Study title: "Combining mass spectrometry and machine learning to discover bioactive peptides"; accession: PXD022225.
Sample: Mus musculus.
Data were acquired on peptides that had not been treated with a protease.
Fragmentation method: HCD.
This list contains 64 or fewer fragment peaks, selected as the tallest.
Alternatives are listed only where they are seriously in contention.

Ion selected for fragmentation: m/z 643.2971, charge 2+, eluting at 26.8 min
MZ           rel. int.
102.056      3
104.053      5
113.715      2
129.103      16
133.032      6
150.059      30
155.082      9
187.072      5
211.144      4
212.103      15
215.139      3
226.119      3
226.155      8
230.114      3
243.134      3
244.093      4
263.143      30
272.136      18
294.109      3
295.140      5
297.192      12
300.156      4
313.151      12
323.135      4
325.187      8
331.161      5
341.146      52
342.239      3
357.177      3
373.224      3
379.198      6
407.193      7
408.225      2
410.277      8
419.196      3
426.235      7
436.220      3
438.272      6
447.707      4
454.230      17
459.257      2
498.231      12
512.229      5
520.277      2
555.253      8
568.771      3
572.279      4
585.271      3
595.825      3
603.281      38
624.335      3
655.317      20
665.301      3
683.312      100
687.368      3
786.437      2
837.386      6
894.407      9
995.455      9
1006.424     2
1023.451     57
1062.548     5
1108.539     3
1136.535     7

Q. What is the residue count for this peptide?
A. 12 amino acid residues.

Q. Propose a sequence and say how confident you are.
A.
1. RDPEGQPGGELM (99%)

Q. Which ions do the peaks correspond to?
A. 683.31 is b6+; 1023.45 is b10+; 341.15 is PGGE internal; 603.28 is y6+; 263.14 is y2+; 150.06 is y1+; 655.32 is a6+; 272.14 is b2+; 454.23 is PGGEL internal; 212.10 is PGG internal; 498.23 is b4+; 894.41 is b9+; 995.46 is a10+; 155.08 is PG internal; 555.25 is b5+; 1136.54 is b11+; 837.39 is b8+; 104.05 is immonium M; 187.07 is EG internal; 512.23 is b10++; 300.16 is GEL internal; 447.71 is b9++; 244.09 is GGE internal; 243.13 is EL internal; 215.14 is EL-CO internal; 585.27 is y6-H2O+; 357.18 is GGEL internal; 226.12 is QP internal; 419.20 is b8++; 1108.54 is a11+; 568.77 is b11++; 665.30 is b6-H2O+; 102.06 is immonium E; 1006.42 is b10-NH3+